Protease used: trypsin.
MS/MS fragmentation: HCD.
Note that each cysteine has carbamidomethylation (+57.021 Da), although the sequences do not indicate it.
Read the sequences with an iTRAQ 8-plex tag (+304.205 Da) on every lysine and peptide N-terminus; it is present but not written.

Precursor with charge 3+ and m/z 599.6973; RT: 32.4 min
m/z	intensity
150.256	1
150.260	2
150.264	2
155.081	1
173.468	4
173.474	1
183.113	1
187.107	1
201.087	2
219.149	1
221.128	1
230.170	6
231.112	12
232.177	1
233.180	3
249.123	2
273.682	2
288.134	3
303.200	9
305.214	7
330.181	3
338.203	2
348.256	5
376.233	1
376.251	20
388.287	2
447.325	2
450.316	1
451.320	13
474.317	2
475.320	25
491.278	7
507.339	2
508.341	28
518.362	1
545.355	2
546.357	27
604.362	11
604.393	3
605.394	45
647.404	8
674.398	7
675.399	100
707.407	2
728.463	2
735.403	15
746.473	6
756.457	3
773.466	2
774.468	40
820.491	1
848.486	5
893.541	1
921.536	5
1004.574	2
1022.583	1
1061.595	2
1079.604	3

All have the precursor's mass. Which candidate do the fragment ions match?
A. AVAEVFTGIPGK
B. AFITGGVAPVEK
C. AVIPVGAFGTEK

Best fit: A
Matched fragment ions of the b and y series: 12 for A, 2 for B and 3 for C.

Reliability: secure
Fragment matches:
m/z 451.320: y1
m/z 508.341: y2
m/z 605.394: y3
m/z 303.200: y3++
m/z 376.251: b1
m/z 475.320: b2
m/z 546.357: b3
m/z 675.399: b4
m/z 774.468: b5
m/z 921.536: b6
m/z 1022.583: b7
m/z 1079.604: b8
m/z 756.457: b5-H2O
m/z 1004.574: b7-H2O
m/z 1061.595: b8-H2O
m/z 348.256: a1
m/z 447.325: a2
m/z 518.362: a3
m/z 647.404: a4
m/z 746.473: a5
m/z 893.541: a6
m/z 155.081: PG internal
m/z 201.087: AE internal
m/z 221.128: FT-CO internal
m/z 231.112: FT-H2O internal
m/z 249.123: FT internal
m/z 305.214: tag ion